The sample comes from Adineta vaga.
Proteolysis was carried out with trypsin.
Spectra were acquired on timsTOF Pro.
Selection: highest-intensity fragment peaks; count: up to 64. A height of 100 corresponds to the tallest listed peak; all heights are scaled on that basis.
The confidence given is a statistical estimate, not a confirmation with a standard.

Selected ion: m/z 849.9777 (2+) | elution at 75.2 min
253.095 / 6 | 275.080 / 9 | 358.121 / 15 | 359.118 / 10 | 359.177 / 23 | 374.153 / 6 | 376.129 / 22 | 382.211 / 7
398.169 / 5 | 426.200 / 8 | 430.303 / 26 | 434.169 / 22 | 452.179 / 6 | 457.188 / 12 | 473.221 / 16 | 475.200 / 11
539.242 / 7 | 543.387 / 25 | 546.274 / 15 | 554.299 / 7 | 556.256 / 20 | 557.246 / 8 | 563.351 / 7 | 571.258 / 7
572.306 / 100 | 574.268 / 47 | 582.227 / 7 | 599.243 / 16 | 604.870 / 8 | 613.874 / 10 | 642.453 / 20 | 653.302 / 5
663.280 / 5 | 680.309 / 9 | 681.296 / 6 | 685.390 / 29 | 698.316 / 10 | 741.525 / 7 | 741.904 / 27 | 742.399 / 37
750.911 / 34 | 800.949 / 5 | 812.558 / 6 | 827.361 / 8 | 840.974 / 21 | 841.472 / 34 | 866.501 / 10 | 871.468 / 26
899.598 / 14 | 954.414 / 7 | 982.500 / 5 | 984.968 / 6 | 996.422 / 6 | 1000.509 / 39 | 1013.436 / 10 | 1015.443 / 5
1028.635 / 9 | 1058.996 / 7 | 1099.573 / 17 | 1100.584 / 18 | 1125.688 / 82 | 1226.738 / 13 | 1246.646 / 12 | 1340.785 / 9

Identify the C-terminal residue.
It is lysine (K).

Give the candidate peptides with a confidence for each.
VVC[Carbamidomethyl]NTPESAVVLGLLK
Reliability: very strong, 99%

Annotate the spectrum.
C[Carbamidomethyl]N internal 275.080 | C[Carbamidomethyl]NT-H2O internal 358.121 | b3 359.177 | VC[Carbamidomethyl]N internal 374.153 | C[Carbamidomethyl]NT internal 376.129 | y4 430.303 | b4 473.221 | VC[Carbamidomethyl]NT internal 475.200 | y5 543.387 | a5 546.274 | b5-H2O 556.256 | b5-NH3 557.246 | y11++ 563.351 | b5 574.268 | y12-H2O++ 604.870 | y12++ 613.874 | y6 642.453 | b6-H2O 653.302 | y7 741.525 | y14-H2O++ 741.904 | y14-NH3++ 742.399 | y14++ 750.911 | y8 812.558 | parent-H2O++ 840.974 | parent-NH3++ 841.472 | y9 899.598 | y10 1028.635 | y11 1125.688 | y12 1226.738 | y13 1340.785

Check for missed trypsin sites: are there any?
The peptide contains none.

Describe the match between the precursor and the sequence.
Computed m/z 849.9766, giving +1.3 ppm error.

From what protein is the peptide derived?
ATP-dependent 6-phosphofructokinase (EDS130_LOCUS23682, A0A814UDW0, Adineta ricciae), residues 773 to 788 (other genes whose proteins hold it: 9).

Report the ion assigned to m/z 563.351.
You are looking at y11++ at m/z 563.351, which corresponds to the last 11 residues (PESAVVLGLLK), charge 2+.